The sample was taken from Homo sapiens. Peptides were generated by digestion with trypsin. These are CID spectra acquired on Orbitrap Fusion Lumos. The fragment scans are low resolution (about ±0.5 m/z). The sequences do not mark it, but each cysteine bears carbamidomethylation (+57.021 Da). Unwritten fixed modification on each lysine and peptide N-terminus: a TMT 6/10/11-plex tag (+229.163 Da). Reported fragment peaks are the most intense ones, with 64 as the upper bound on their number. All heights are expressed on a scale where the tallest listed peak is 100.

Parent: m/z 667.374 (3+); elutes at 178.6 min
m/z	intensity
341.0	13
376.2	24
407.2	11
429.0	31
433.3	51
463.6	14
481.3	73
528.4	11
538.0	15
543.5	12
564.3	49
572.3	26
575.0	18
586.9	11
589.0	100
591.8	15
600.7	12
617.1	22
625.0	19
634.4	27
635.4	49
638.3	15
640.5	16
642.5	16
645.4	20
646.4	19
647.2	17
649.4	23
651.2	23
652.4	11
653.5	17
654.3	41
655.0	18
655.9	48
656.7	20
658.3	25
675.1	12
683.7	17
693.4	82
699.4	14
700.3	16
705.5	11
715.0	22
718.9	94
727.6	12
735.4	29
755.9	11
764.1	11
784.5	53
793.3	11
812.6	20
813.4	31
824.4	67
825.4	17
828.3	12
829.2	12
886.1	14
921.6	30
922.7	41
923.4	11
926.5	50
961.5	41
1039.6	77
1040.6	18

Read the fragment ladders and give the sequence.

Precursor neutral mass is 1999.100 Da (m/z 667.374, charge state 3+).

y ladder, starting at 19.018 for water plus a proton, read from the C-terminus:
y1 376.2: +357.2 = K(+229.16)
y2 433.3: +57.1 = G
y3 564.3: +131.0 = M
y4 693.4: +129.1 = E
y5 824.4: +131.0 = M
y6 961.5: +137.1 = H
What remains between the final y ion and the whole peptide (MH+)? 1038.6 = a gap (residues unknown)

Beginning at a proton (1.007), read the b ions from the N-terminus:
b? 572.3: +571.3 = a gap (could be R + W, after taking off the terminal +229.16, in either order)
b? 700.3: +128.0 = Q
b? 813.4: +113.1 = L/I
b? 926.5: +113.1 = L/I
b? 1039.6: +113.1 = L/I

Result: {571.3}QLLLHMEMGK, incomplete where a mass is shown. L is written for L/I.

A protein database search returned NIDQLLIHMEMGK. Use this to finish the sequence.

(tmt)-NID accounts for the 571.3 gap (calc. 571.317).
The whole peptide comes to 1999.100 Da, against 1999.100 measured.

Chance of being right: 99%
Fragment ions: 376.2 = y1, 433.3 = y2, 481.3 = y6²⁺, 538.0 = y7²⁺, 564.3 = y3, 572.3 = b3, 589.0 = b8²⁺, 645.4 = b9-H2O²⁺, 651.2 = y9²⁺, 654.3 = b9²⁺, 693.4 = y4, 700.3 = b4, 715.0 = y10²⁺, 718.9 = b10²⁺, 784.5 = b11²⁺, 813.4 = b5, 824.4 = y5, 825.4 = y5 M+1, 926.5 = b6, 961.5 = y6, 1039.6 = b7, 1040.6 = b7 M+1